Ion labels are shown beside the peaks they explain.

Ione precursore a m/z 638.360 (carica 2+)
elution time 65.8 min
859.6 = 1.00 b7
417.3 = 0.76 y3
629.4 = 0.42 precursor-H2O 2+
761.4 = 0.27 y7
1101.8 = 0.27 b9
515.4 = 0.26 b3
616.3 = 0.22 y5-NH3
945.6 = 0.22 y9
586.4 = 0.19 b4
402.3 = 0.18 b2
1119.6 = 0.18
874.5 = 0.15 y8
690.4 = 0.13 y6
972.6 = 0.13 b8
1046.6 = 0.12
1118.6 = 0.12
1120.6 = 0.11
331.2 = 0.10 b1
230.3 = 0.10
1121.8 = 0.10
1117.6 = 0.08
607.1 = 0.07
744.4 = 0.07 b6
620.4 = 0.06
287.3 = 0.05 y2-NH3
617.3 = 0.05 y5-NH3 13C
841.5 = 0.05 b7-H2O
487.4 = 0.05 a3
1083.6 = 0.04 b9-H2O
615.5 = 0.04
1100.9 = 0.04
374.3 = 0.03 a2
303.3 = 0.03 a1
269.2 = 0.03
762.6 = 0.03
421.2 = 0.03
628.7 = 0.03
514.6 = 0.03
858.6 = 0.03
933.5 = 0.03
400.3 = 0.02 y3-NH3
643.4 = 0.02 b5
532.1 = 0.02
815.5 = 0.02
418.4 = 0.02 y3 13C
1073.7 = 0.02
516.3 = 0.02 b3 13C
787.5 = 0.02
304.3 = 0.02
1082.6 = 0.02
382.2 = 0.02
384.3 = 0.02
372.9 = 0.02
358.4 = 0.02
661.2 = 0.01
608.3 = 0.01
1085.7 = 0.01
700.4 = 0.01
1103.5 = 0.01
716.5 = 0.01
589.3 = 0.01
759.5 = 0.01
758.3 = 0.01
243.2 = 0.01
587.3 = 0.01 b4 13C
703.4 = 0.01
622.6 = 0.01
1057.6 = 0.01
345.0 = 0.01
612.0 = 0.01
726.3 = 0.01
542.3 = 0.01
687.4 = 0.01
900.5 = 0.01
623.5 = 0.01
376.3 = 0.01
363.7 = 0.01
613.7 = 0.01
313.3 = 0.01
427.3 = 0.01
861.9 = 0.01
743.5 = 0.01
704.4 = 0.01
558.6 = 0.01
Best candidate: [TMT6plex]-TAIAGTDIER [very strong, 99%]
Calculated mass: 1274.7033 Da | Matched intensity: 73% | Organism: Paratrimastix pyriformis | Neutral mass: 1274.705 Da | Order not shown by the fragments: none

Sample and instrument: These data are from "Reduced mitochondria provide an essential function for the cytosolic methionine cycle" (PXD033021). Origin (species): Paratrimastix pyriformis. Experimental condition: material: cells; tmt channels: differential centrifugation subcellular fractions (LOPIT). Protease for the digest: trypsin. Fragment spectra were generated by CID and measured on Orbitrap Fusion. Fragment tolerance: 0.5 m/z.